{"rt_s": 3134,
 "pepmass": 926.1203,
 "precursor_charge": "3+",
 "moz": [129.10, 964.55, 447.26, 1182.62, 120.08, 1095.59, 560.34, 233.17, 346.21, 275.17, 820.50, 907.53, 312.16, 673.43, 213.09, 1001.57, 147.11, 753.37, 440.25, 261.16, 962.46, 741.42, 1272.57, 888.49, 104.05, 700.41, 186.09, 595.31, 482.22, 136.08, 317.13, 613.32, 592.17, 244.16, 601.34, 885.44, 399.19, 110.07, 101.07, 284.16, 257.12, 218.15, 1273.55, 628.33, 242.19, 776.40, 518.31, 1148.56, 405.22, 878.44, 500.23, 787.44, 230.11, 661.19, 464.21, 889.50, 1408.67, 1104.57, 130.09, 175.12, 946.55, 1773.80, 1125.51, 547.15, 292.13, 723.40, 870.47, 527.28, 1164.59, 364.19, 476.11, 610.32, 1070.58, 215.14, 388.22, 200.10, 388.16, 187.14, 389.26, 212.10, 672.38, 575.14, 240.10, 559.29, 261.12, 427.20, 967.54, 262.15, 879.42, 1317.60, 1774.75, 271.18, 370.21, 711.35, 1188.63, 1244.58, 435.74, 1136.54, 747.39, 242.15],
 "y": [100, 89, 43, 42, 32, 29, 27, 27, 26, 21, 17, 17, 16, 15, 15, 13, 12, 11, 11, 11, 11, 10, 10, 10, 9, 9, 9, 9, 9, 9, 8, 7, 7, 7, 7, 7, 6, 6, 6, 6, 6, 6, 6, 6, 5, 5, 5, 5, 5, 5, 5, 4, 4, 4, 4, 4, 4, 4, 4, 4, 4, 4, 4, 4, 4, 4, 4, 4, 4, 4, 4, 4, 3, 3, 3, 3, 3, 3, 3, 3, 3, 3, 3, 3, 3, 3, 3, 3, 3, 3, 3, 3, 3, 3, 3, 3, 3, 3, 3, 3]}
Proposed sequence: FIKPDVSTICMGQACSMGSFLLTAGAK
P(correct): 99%
Runners-up: n/a
PTMs: none | Formula: C121H198N30O36S4 | Theoretical neutral mass: 2775.3468 Da | Order not fixed by the main ion series: F1-I2, P4-D5, M11-C15
Ion assignments: 147.11 y1, 218.15 y2, 275.17 y3, 346.21 y4, 447.26 y5, 560.34 y6, 673.43 y7, 820.50 y8, 907.53 y9, 964.55 y10, 1095.59 y11, 1182.62 y12, 261.16 b2, 389.26 b3, 601.34 b5, 700.41 b6, 787.44 b7, 888.49 b8, 1001.57 b9, 1104.57 b10, 129.10 y1-H2O, 130.09 y1-NH3, 870.47 b8-H2O, 435.74 b8-H2O(2+), 233.17 a2, 186.09 internal GQ, 187.14 internal TI-CO, 200.10 internal QA, 212.10 internal TAG-H2O, 213.09 internal PD, 215.14 internal TI, 230.11 internal TAG, 242.19 internal IK, 257.12 internal GQA, 292.13 internal GSF, 312.16 internal PDV, 317.13 internal MGQ, 388.16 internal MGQA, 399.19 internal PDVS, 440.25 internal KPDV, 613.32 internal PDVSTI, 101.07 Imm-Q, 104.05 Imm-M, 120.08 Imm-F

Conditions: Digest: trypsin. Instrument for these spectra: Q Exactive.